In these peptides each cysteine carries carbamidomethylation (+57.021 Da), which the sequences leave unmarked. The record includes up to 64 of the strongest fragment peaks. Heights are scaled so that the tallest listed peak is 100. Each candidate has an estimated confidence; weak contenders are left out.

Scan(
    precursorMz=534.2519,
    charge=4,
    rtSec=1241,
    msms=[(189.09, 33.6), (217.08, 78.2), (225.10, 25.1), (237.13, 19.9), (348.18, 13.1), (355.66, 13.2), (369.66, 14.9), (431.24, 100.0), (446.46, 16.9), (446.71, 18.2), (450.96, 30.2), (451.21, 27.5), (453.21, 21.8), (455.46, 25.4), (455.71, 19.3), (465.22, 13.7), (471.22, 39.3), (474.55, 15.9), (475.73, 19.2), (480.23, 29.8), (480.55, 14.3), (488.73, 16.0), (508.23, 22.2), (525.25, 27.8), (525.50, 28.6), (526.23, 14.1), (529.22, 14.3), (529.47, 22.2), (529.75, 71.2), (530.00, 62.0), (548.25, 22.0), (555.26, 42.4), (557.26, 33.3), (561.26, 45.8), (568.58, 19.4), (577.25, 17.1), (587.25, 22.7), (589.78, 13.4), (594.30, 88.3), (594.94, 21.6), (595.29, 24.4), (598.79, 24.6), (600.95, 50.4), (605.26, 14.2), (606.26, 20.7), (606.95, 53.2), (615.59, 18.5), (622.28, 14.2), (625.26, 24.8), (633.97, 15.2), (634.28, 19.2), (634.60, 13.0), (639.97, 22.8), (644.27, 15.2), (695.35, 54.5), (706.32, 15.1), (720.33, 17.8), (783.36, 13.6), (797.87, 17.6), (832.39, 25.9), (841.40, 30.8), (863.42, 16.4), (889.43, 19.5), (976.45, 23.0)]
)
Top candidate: SEVHSGVSHTHSGHTYGQAR
Estimated confidence: 0.99
Modified residues: none
Mass error: +2.3 ppm
Organism: Homo sapiens
Stretches of unproven order: S1-E2, G6-V7, H9-T10, G13-H14, G17-R20
Fragment matches: 431.24 y4 | 594.30 y5 | 695.35 y6 | 348.18 y6++ | 889.43 y8 | 488.73 y9++ | 557.26 y10++ | 451.21 y12+++ | 480.23 y13+++ | 797.87 y15++ | 841.40 y16++ | 561.26 y16+++ | 606.95 y17+++ | 455.46 y17++++ | 639.97 y18+++ | 217.08 b2 | 453.21 b4 | 783.36 b8 | 720.33 b14++ | 480.55 b14+++ | 548.25 y10-H2O++ | 598.79 y11-H2O++ | 189.09 a2 | 529.75 parent-H2O++++ | 530.00 parent-NH3++++ | 225.10 HS internal | 237.13 VH internal | 455.71 y17++++ 13C

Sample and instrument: The analysed material came from Homo sapiens. The study asks which proteins released by acute myeloid leukemia blasts, as soluble secretome or in extracellular vesicles such as exosomes, might mediate apoptosis resistance in the bone marrow microenvironment. This part holds Q Exactive runs of AML exosome preparations. Experimental condition: material: exosomes (extracellular vesicles) from AML blasts; clinical group: acute myeloid leukemia; method: LC-MS/MS, Q Exactive. Peptides were fragmented with HCD.